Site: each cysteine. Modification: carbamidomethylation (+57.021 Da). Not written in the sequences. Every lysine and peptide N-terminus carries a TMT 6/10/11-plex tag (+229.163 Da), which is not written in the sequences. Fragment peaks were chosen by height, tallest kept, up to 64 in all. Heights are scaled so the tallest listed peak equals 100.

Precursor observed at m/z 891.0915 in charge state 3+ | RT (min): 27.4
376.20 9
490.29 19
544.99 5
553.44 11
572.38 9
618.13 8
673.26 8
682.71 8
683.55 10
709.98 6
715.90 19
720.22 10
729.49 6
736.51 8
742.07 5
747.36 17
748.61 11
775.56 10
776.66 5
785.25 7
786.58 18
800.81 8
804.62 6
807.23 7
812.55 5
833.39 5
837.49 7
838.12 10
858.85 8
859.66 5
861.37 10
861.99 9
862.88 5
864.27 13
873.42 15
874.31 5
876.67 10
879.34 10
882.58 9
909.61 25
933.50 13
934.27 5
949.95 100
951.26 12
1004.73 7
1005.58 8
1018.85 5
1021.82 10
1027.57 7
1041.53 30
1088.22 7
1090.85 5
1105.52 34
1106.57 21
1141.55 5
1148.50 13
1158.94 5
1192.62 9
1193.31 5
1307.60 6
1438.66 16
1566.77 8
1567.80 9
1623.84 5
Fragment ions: 376.20 -> y1, 490.29 -> y2, 553.44 -> y8²⁺ or b7²⁺, 572.38 -> b3, 673.26 -> b4, 682.71 -> y10²⁺, 720.22 -> b10²⁺, 729.49 -> y4-H2O, 747.36 -> y4, 786.58 -> b5, 812.55 -> b12²⁺, 861.37 -> b13-H2O²⁺ or b13-NH3²⁺, 933.50 -> y6, 1027.57 -> b16²⁺, 1041.53 -> y16-H2O²⁺, 1105.52 -> y8 or b7, 1148.50 -> b18²⁺, 1192.62 -> b8, 1307.60 -> b9, 1438.66 -> b10, 1623.84 -> b12
Sequences that fit: {"DNLTLW[Dioxidation]TSDMQGDGEEQNK": "85%"}
Modified residues: dioxidation on W6
Precursor mass error: +1.6 ppm
Share of listed intensity explained: 36%
Backbone bonds with an ion: 12 of 18
Order not fixed by the main ion series: D1-L3, W6-S8, Q11-G12, G14-E15

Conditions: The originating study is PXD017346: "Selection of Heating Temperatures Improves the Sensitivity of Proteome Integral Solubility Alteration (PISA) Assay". The sample is from Homo sapiens. Sample details: material: cell line lysate. Protease for the digest: trypsin. Fragment spectra were generated by CID and measured on Orbitrap Fusion. Expect fragment mass errors of up to 0.5 m/z.